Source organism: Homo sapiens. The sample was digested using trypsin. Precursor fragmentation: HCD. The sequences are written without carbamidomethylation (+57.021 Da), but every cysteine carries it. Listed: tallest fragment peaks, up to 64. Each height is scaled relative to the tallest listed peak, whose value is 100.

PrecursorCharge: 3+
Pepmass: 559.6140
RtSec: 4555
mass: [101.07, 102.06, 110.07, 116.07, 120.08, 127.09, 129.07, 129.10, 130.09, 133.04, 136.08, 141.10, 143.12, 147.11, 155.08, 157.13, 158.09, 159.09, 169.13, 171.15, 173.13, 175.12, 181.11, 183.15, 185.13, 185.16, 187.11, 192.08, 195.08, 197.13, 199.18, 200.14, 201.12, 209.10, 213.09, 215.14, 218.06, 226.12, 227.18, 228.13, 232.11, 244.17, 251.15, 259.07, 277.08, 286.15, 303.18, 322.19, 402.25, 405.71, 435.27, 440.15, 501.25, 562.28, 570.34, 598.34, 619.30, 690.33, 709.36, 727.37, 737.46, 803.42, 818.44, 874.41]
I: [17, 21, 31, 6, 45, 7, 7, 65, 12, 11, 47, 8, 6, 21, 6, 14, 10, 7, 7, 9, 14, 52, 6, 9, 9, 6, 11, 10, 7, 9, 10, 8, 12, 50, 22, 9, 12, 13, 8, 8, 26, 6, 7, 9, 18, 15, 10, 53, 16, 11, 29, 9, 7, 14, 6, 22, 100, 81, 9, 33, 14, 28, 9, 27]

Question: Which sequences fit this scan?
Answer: AHILYEM[Oxidation]LAGCVQR
Certainty: 99%

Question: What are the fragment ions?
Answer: Q immonium = 101.07, E immonium = 102.06, H immonium = 110.07, internal AG = 129.07, C(cam) immonium = 133.04, Y immonium = 136.08, internal LA-CO = 157.13, y1-NH3 = 158.09, y1 = 175.12, a2 = 181.11, internal LA = 185.13, internal IL-CO = 199.18, internal VQ-CO = 200.14, b2 = 209.10, internal GC = 218.06, internal IL = 227.18, internal VQ = 228.13, internal HI = 251.15, internal EM[Oxidation]-H2O = 259.07, internal EM[Oxidation] = 277.08, y2-NH3 = 286.15, y2 = 303.18, b3 = 322.19, y3 = 402.25, b4 = 435.27, internal YEM[Oxidation] = 440.15, y4 = 562.28, a5 = 570.34, b5 = 598.34, y5 = 619.30, y6 = 690.33, b6-H2O = 709.36, b6 = 727.37, y7 = 803.42, b7 = 874.41

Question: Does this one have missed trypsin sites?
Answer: No missed cleavages.

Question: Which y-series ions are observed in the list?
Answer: y1, y2, y3, y4, y5, y6 and y7.

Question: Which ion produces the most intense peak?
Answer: The peak at m/z 619.30 is y5: the last 5 residues (GCVQR), charge 1+.